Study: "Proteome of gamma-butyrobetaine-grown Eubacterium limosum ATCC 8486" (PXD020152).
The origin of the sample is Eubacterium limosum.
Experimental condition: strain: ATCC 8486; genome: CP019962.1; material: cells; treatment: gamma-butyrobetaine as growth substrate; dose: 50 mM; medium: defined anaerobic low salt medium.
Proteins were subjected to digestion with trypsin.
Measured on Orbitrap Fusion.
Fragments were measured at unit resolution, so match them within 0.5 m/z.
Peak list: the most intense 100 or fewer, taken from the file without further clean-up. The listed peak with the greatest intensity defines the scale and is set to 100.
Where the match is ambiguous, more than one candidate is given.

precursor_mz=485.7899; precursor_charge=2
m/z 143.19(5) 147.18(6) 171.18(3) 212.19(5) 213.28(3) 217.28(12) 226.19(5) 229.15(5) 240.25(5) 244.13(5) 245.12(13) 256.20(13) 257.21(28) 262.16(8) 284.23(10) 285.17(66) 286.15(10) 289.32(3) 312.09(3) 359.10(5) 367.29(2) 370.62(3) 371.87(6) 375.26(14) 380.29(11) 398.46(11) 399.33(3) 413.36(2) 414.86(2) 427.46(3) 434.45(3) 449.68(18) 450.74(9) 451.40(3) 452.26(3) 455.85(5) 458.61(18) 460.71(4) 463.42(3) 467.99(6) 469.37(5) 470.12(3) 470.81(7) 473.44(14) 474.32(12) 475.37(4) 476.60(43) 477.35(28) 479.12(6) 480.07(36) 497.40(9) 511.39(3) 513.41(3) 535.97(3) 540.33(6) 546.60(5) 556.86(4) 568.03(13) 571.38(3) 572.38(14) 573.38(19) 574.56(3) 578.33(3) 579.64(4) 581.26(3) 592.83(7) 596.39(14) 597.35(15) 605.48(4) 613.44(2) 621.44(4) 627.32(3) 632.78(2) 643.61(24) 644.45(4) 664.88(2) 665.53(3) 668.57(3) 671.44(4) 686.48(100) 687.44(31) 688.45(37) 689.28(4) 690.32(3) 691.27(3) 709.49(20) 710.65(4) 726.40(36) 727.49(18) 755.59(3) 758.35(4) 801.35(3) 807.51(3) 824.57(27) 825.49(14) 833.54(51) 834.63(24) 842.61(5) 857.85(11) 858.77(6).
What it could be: {"HFLVVLDK": 0.99}
PTMs: none
Elemental formula: C47H75N11O11
Precursor error: +0.5 ppm
Explained intensity: 48%
Bond coverage: 7 of 7
Measured neutral mass: 969.565 Da
Residues whose order the peaks leave open: none
Ions assigned: 147.18 = y1 | 262.16 = y2 | 375.26 = y3 | 474.32 = y4 | 573.38 = y5 | 686.48 = y6 | 833.54 = y7 | 285.17 = b2 | 497.40 = b4 | 596.39 = b5 | 709.49 = b6 | 824.57 = b7 | 244.13 = y2-H2O | 245.12 = y2-NH3 | 380.29 = b3-H2O | 578.33 = b5-H2O | 257.21 = a2 | 476.60 = p-H2O++ | 475.37 = y4 isotope | 574.56 = y5 isotope | 687.44 = y6 isotope | 710.65 = b6 isotope | 825.49 = b7 isotope | 834.63 = y7 isotope